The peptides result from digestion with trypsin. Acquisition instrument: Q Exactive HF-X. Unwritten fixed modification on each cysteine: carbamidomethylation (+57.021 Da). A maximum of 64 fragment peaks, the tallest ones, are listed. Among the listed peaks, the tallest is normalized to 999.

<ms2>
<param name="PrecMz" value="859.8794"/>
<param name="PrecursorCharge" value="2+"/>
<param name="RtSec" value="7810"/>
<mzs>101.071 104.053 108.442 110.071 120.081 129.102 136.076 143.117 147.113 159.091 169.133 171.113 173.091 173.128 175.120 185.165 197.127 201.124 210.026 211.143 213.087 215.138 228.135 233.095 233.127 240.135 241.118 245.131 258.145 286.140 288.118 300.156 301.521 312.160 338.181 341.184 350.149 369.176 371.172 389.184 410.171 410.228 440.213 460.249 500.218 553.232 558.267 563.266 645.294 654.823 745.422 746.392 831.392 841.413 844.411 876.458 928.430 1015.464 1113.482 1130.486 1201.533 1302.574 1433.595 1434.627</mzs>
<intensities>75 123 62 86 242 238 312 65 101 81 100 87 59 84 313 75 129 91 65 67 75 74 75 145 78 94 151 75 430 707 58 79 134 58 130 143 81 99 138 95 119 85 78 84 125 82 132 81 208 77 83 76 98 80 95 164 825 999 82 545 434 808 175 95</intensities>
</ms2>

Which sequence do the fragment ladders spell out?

Charge 2+ and m/z 859.8794 put the neutral mass of the precursor at 1717.744 Da.

y ions read from the C-terminal end; the starting point is water plus a proton (19.018):
y1 175.120: +156.102 = R
y2 338.181: +163.061 = Y
y4 558.267: +220.086 = maybe G + Y; order not shown
y5 645.294: +87.027 = S
y6 831.392: +186.098 = W
y7 928.430: +97.038 = P
y8 1015.464: +87.034 = S
y9 1130.486: +115.022 = D
y10 1201.533: +71.047 = A
y11 1302.574: +101.041 = T
y12 1433.595: +131.021 = M
Gap from the last y ion to MH+: 285.16 = maybe E + R, or V + W; order not shown

From these steps alone: {285.16}MTADSPWS{220.086}YR.

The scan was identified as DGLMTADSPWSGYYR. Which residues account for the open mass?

DGL accounts for the 285.16 gap (calc. 285.132).
GY accounts for the 220.086 gap (calc. 220.085).
Whole peptide: calculated 1717.741 Da, measured 1717.744.

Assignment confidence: confident
Peak identities:
m/z 1015.46: y(8)
m/z 928.43: y(7)
m/z 1302.57: y(11)
m/z 286.14: b(3)
m/z 1130.49: y(9)
m/z 1201.53: y(10)
m/z 258.15: a(3)
m/z 175.12: y(1)
m/z 136.08: Y immonium
m/z 645.29: y(5)
m/z 1433.60: y(12)
m/z 233.10: internal MT
m/z 371.17: internal SPW
m/z 558.27: y(4)
m/z 338.18: y(2)
m/z 500.22: b(5)-H2O
m/z 104.05: M immonium
m/z 831.39: y(6)
m/z 171.11: internal GL
m/z 1113.48: y(9)-NH3
m/z 159.09: W immonium
m/z 245.13: internal LM
m/z 143.12: internal GL-CO
m/z 173.09: internal TA
m/z 288.12: internal TAD